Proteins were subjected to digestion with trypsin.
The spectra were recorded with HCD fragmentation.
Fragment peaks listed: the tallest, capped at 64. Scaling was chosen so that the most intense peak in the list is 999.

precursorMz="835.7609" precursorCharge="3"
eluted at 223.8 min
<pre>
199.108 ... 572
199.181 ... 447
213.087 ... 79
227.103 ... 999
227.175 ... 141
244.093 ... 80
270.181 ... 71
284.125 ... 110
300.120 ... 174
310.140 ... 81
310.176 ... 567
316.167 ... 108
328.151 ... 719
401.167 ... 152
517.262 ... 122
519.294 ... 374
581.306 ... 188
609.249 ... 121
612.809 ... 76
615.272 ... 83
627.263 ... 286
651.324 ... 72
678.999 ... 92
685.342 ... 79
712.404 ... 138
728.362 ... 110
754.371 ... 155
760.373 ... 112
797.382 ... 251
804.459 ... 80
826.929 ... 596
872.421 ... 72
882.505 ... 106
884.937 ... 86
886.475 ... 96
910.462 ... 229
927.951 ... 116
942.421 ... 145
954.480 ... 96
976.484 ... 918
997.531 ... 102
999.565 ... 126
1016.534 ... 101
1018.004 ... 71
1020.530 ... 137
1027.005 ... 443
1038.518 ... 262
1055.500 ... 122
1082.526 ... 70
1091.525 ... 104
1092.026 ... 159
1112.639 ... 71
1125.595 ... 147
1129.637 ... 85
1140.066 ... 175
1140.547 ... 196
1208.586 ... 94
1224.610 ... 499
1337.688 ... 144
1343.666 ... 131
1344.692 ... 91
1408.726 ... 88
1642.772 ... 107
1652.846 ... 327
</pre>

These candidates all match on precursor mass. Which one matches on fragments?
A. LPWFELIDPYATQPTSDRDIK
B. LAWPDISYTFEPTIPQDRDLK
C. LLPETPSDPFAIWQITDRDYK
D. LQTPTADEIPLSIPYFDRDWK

Choose C, LLPETPSDPFAIWQITDRDYK. How many b and y ions does each candidate match? 0 for A, 0 for B, 17 for C and 0 for D.

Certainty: 99%
Fragment annotation:
internal TP 199.108
a2 199.181
internal DP 213.087
internal PE 227.103
b2 227.175
internal PSD 300.120
internal PET-H2O 310.140
y2 310.176
internal PFA 316.167
internal PET 328.151
internal TPSD 401.167
y4 581.306
y9++ 612.809
internal PETPSD 627.263
y19+++ 760.373
y6 797.382
y13++ 826.929
y7 910.462
y15++ 927.951
y16++ 976.484
y17-H2O++ 1018.004
y17++ 1027.005
y8 1038.518
y18-H2O++ 1082.526
y18++ 1091.525
y18++ M+1 1092.026
y19++ 1140.066
y9 1224.610
y10 1337.688
y11 1408.726
y13 1652.846